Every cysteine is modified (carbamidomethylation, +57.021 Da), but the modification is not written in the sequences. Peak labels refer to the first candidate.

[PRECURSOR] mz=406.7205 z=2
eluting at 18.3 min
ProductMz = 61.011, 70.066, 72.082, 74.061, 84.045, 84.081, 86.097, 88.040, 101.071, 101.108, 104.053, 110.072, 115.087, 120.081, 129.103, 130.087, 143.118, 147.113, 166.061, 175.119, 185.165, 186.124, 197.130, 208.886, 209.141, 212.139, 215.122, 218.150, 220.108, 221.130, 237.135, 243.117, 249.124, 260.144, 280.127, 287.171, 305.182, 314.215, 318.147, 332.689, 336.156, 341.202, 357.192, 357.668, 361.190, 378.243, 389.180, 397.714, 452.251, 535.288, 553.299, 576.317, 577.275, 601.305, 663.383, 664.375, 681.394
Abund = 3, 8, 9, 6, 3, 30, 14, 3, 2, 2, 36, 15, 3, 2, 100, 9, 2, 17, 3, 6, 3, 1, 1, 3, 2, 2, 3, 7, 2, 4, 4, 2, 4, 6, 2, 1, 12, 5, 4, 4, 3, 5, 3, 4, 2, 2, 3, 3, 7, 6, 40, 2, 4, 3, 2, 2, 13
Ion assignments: 147.113 y1 +K, 218.150 y2 +A, 305.182 y3 +S, 452.251 y4 +F, 553.299 y5 +T, 681.394 y6 +K, 341.202 y6(2+), 260.144 b2 +MK, 361.190 b3 +T, 129.103 y1-H2O, 130.087 y1-NH3, 287.171 y3-H2O, 535.288 y5-H2O, 663.383 y6-H2O, 332.689 y6-NH3(2+), 243.117 b2-NH3, 577.275 b5-H2O, 397.714 p-H2O(2+), 221.130 int(TF-CO), 249.124 int(TF), 318.147 int(TFS-H2O), 336.156 int(TFS), 74.061 immonium T, 84.081 immonium K-NH3, 101.108 immonium K, 104.053 immonium M, 120.081 immonium F
Leading candidate: MKTFSAK, 99%
Modifications: none; Monoisotopic mass: 811.4262 Da; Precursor mass error: +0.3 ppm; Intensity explained: 74%; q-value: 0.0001

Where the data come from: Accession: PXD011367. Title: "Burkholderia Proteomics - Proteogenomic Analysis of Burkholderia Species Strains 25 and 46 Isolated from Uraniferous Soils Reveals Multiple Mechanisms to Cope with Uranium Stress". The analysed material came from Burkholderia sp. H5.7(2011). Sample details: strain: SRS-46; genome: SAMN08567954; material: cells; treatment: untreated (no uranium); dose: 0 µM uranium; time: 1 day; medium: 4 M medium with 0.04% yeast extract. For digestion, trypsin was used. Spectra from Q Exactive.